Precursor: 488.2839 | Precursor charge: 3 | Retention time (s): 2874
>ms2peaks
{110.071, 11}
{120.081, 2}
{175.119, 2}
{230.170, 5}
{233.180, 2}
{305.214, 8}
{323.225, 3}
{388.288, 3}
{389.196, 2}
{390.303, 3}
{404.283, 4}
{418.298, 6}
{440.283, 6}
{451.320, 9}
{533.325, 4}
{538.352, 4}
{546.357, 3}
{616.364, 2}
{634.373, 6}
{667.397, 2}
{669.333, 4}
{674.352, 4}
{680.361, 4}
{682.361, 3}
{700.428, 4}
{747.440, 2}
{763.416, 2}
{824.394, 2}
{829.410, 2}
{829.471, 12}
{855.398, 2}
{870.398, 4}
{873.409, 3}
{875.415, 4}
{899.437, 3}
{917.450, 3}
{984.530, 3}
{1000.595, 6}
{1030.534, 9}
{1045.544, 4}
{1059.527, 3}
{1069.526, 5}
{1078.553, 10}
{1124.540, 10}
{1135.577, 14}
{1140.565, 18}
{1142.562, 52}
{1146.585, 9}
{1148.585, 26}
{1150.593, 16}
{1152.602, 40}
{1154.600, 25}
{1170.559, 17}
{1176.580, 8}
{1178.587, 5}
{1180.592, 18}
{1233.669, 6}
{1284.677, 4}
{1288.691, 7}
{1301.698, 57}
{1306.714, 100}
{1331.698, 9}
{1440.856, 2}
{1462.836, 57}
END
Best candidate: no peptide assigned
Precursor neutral mass: 1461.830 Da

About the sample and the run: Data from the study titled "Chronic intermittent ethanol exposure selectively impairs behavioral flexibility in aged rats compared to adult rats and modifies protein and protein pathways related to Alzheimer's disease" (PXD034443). Material from Rattus norvegicus was analysed. Sample conditions: material: hippocampus; time: young adult (8 weeks old at start); tmt mix: ethanol gavage and water gavage rats; fraction: 22. Digestion was done with trypsin. Analysis was carried out on Q Exactive HF.